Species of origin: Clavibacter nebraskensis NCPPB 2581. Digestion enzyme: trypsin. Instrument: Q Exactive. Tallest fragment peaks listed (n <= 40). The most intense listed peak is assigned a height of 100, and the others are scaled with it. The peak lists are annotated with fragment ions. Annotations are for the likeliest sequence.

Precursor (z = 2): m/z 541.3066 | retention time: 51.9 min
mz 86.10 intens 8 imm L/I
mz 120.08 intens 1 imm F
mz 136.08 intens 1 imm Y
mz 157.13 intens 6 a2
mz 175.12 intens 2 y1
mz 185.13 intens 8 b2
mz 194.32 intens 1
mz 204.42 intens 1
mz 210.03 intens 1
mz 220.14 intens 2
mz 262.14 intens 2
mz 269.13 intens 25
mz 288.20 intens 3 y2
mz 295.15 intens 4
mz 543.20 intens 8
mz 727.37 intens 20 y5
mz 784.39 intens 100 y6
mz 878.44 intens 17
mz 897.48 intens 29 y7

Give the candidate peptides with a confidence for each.
1) LAIGFYELR (prob. 99%)

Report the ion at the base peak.
m/z 784.39 is due to y6, that is, the last 6 residues (GFYELR), charge 1+.

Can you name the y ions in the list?
y1, y2, y5, y6 and y7.